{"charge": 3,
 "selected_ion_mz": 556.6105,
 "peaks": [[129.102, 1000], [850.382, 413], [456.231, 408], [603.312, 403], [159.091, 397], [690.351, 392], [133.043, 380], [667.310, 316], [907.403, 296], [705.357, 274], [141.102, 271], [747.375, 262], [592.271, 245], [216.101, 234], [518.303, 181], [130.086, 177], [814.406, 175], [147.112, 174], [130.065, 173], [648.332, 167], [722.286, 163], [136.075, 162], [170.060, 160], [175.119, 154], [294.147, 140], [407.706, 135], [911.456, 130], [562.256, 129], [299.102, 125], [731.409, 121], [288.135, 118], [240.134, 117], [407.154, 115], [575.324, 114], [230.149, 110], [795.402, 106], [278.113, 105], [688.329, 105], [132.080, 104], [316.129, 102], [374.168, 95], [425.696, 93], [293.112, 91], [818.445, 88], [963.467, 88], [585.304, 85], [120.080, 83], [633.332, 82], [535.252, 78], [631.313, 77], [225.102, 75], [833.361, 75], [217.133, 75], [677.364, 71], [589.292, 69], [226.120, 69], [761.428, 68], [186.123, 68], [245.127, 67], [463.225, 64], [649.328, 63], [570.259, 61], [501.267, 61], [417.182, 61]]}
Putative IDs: {"K[+57.0215]NYELLC[+57.0215]GDNTRK": "less likely, 35%", "[+57.0215]-KNYELLC[+57.0215]GDNTRK": "less likely, 20%", "KNYE[+57.0215]LLC[+57.0215]GDNTRK": "less likely, 20%"}
Measured neutral mass: 1666.810 Da
Fragment matches (best match):
129.102	y(1)-H2O
130.086	y(1)-NH3
133.043	imm. C(cam)
136.075	imm. Y
147.112	y(1)
407.154	int NYE
417.182	y(7)-NH3^2
425.696	y(7)^2
463.225	b(3)
518.303	y(4)
592.271	b(4)
633.332	y(5)
677.364	a(5)
688.329	b(5)-NH3
690.351	y(6)
705.357	b(5)
818.445	b(6)
833.361	y(7)-NH3
850.382	y(7)
963.467	y(8)

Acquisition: The study covers Aedes aegypti and Dengue virus. Enzymatic digestion was performed using trypsin.